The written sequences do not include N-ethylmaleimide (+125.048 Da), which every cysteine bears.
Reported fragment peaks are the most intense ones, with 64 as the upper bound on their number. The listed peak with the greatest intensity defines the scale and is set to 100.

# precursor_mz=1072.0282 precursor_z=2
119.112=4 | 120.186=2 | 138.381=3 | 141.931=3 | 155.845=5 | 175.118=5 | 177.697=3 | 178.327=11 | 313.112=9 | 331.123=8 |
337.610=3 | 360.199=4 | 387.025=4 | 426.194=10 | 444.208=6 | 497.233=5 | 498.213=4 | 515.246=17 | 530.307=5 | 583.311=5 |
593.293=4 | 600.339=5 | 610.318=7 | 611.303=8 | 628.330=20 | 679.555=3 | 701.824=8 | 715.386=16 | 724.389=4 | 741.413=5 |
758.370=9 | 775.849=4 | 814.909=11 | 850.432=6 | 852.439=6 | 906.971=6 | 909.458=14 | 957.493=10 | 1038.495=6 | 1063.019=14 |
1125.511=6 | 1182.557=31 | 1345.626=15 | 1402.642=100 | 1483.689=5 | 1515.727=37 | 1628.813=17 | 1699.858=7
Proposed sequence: NDTLALIGYGSQ[+0.9840]GHGQGLNAR - secure
Error: -1.7 ppm | Intensity explained: 87% | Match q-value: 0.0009
Annotated peaks: y1 at 175.118 | b3-H2O at 313.112 | b3 at 331.123 | y3 at 360.199 | b4-H2O at 426.194 | b4 at 444.208 | b5-H2O at 497.233 | b5-NH3 at 498.213 | b5 at 515.246 | y5 at 530.307 | a6 at 600.339 | b6-H2O at 610.318 | b6-NH3 at 611.303 | b6 at 628.330 | y14 2+ at 701.824 | y7 at 715.386 | b7-NH3 at 724.389 | b7 at 741.413 | y15 2+ at 758.370 | y16 2+ at 814.909 | y17 2+ at 850.432 | y8 at 852.439 | y18 2+ at 906.971 | y9 at 909.458 | y19 2+ at 957.493 | y10 at 1038.495 | prec-H2O 2+ at 1063.019 | y12 at 1182.557 | y13 at 1345.626 | y14 at 1402.642 | y15 at 1515.727 | y16 at 1628.813 | y17 at 1699.858

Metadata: Organisms in this study: Yarrowia lipolytica and Rhodotorula toruloides. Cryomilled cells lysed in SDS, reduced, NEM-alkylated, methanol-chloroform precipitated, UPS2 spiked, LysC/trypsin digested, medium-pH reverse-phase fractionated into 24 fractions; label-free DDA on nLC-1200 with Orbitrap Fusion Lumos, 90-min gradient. Sample conditions: strain: IFO0880; material: cells; method: label-free data-dependent acquisition, Orbitrap Fusion Lumos. Protease used: trypsin. The peptide ions were fragmented by HCD.